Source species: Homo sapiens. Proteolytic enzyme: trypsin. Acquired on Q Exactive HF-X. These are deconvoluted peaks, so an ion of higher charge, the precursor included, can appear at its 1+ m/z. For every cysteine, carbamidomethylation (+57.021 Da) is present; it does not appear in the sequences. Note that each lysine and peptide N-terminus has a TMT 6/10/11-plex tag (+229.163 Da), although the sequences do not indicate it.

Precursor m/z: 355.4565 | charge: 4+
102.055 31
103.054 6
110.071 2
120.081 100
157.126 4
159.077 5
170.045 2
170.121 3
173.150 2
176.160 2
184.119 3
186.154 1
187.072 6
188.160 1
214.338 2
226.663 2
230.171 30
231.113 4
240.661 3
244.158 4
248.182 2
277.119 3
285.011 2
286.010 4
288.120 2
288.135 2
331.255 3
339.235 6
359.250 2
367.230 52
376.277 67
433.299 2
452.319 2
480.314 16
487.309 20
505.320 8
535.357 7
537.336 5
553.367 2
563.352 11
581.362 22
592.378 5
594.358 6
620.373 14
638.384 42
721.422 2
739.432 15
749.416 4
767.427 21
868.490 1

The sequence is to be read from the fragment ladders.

From precursor m/z 355.4565 and charge 4+, the neutral mass comes to 1417.797 Da.

Beginning at a proton (1.007), read the b ions from the N-terminus:
b1 367.230: +366.223 = H with the terminal +229.16
b2 480.314: +113.084 = L/I
b3 581.362: +101.048 = T
b4 638.384: +57.022 = G
b5 767.427: +129.043 = E
End of the b ladder to MH+ - H2O: 633.37 = a gap of unknown composition

Together the steps give HLTGE<gap 633.37>, with each open stretch written as its mass. I and L are not distinguished.

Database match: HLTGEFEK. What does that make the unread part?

FEK[TMT6plex] accounts for the 633.37 gap (calc. 633.369).
Peptide mass: 1417.797 Da (calculated).

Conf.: 0.99
Assignments: 376.277 is y(1), 505.320 is y(2), 367.230 is b(1), 184.119 is b(1)²⁺, 480.314 is b(2), 240.661 is b(2)²⁺, 581.362 is b(3), 638.384 is b(4), 767.427 is b(5), 359.250 is y(1)-NH3, 487.309 is y(2)-H2O, 244.158 is y(2)-H2O²⁺, 563.352 is b(3)-H2O, 620.373 is b(4)-H2O, 749.416 is b(5)-H2O, 339.235 is a(1), 452.319 is a(2), 553.367 is a(3), 739.432 is a(5), 159.077 is internal-TG, 187.072 is internal-GE, 277.119 is internal-EF, 288.120 is internal-TGE, 102.055 is immonium E, 110.071 is immonium H, 120.081 is immonium F, 230.171 is cleaved tag